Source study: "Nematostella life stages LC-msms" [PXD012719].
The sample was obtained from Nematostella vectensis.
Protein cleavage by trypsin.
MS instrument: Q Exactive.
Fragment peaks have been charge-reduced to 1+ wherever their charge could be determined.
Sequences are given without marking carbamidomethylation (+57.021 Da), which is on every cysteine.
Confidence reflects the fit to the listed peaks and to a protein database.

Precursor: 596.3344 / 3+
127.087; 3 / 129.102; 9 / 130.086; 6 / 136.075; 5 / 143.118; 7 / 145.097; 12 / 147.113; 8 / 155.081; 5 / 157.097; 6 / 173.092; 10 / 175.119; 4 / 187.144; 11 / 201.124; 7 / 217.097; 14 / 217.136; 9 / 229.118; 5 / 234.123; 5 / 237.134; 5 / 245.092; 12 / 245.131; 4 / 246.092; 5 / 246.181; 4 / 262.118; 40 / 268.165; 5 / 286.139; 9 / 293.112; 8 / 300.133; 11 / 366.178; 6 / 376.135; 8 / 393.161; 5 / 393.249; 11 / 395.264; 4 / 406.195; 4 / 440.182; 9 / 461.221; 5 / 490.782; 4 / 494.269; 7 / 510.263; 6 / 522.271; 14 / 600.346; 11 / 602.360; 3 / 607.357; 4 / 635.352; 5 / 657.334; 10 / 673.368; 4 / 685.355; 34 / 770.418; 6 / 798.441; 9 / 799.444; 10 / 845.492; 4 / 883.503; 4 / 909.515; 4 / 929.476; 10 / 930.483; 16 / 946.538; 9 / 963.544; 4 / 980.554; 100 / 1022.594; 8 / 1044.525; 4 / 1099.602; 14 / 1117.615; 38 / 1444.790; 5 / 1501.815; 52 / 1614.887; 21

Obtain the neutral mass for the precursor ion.
A neutral mass of 1785.981 Da follows from (m/z − 1.00728) × 3.

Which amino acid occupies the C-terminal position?
Arginine [R].

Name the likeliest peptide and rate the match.
- ATLGVEVHPLIFFTSR (99%)

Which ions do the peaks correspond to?
internal GV-CO 129.102; a2 145.097; b2-H2O 155.081; internal GV 157.097; b2 173.092; y1 175.119; internal VE-CO 201.124; internal VE 229.118; internal VH 237.134; b3-H2O 268.165; internal GVE 286.139; internal EVH 366.178; y8^2 490.782; y4 510.263; y5 657.334; y11^2 673.368; y6 770.418; y14-NH3^2 799.444; y7 883.503; y8 980.554; y9-H2O 1099.602; y9 1117.615; y12 1444.790; y13 1501.815; y14 1614.887

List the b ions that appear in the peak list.
b2.